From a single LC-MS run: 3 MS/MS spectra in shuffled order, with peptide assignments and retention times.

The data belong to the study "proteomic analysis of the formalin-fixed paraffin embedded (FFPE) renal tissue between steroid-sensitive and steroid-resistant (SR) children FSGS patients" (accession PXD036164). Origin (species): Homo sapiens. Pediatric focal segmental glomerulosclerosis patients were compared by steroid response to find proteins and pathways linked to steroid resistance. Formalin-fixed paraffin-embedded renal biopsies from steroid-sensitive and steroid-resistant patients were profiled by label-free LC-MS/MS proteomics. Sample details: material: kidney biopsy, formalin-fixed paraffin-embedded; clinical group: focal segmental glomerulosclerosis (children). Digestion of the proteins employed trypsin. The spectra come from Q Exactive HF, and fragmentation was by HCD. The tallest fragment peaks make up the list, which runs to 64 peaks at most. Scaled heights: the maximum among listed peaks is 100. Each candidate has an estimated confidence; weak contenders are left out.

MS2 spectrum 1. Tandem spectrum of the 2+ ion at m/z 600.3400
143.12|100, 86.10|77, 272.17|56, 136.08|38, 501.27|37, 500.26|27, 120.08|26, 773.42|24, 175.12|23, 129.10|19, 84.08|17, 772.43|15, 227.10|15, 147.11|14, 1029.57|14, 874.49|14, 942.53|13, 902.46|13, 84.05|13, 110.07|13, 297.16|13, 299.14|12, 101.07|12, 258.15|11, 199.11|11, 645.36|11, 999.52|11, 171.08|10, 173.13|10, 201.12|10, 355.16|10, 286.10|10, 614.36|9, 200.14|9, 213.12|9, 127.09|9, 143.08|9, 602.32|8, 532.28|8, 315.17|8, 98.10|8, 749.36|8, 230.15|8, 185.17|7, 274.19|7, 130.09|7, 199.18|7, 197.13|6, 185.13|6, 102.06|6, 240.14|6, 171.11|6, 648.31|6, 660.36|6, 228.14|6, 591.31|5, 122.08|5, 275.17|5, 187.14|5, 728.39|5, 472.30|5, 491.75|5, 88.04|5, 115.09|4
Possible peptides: {"[Carbamidomethyl]-ISGLGLTPEQK": "85%", "another sequence or form": "15%"}
Interpreted peaks: 84.05: Imm-E-H2O | 84.08: Imm-K-NH3 | 86.10: Imm-L/I | 101.07: Imm-Q | 102.06: Imm-E | 129.10: y1-H2O | 130.09: y1-NH3 | 143.12: a1 | 147.11: y1 | 171.11: b1 | 228.14: GLG internal | 230.15: a2 | 240.14: b2-H2O | 258.15: b2 | 275.17: y2 | 297.16: b3-H2O | 315.17: b3 | 501.27: y4 | 602.32: y5 | 772.43: y7 | 942.53: y9 | 1029.57: y10
Elution time: 24.3 minutes

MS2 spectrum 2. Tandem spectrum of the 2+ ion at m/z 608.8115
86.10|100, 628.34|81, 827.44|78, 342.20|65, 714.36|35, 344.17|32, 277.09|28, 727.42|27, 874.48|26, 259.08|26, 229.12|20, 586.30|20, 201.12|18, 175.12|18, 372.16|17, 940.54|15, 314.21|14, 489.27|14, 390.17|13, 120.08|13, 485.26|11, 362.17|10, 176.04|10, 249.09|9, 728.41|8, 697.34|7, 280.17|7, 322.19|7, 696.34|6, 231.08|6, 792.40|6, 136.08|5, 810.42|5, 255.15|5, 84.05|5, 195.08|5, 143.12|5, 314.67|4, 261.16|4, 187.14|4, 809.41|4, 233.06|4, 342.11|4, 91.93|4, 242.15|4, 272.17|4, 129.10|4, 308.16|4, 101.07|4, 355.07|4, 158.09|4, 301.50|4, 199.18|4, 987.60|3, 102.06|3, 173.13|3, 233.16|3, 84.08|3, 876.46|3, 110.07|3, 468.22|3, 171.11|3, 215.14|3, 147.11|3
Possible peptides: {"[Formyl]-M[Oxidation]TILQTYFR": "90%"}
Interpreted peaks: 84.05: Imm-Q-NH3 | 86.10: Imm-L/I | 101.07: Imm-Q | 120.08: Imm-F | 136.08: Imm-Y | 158.09: y1-NH3 | 175.12: y1 | 176.04: b1 | 187.14: TI-CO internal | 215.14: TI internal | 242.15: LQ internal | 249.09: a2 | 259.08: b2-H2O | 277.09: b2 | 322.19: y2 | 362.17: a3 | 372.16: b3-H2O | 390.17: b3 | 468.22: y3-NH3 | 485.26: y3 | 586.30: y4 | 696.34: y5-H2O | 697.34: y5-NH3 | 714.36: y5 | 810.42: y6-NH3 | 827.44: y6 | 940.54: y7
Elution time: 59.8 minutes

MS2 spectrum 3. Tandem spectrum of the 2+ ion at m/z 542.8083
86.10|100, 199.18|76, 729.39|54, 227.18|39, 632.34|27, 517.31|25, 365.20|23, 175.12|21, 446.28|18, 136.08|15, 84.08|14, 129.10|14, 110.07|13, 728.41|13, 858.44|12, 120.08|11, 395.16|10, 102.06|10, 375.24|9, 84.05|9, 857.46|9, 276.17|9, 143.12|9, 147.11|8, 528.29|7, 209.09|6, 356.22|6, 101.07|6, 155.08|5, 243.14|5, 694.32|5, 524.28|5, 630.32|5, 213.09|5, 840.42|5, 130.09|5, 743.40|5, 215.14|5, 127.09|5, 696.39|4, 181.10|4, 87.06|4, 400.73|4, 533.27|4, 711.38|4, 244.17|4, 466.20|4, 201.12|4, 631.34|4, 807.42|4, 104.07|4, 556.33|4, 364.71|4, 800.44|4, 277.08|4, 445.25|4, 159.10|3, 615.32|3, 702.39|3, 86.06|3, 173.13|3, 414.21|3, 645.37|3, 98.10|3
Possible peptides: {"LIEPN[Deamidated]AAVTR": "99%"}
Interpreted peaks: 84.05: Imm-E-H2O | 86.10: Imm-L/I | 102.06: Imm-E | 173.13: VT-CO internal | 175.12: y1 | 199.18: a2 | 201.12: VT internal | 213.09: PN[Deamidated] internal | 215.14: IE-CO internal | 227.18: b2 | 243.14: IE internal | 276.17: y2 | 356.22: b3 | 365.20: y7++ | 375.24: y3 | 446.28: y4 | 517.31: y5 | 615.32: y6-NH3 | 632.34: y6 | 711.38: y7-H2O | 729.39: y7 | 840.42: y8-H2O | 858.44: y8
Elution time: 19.4 minutes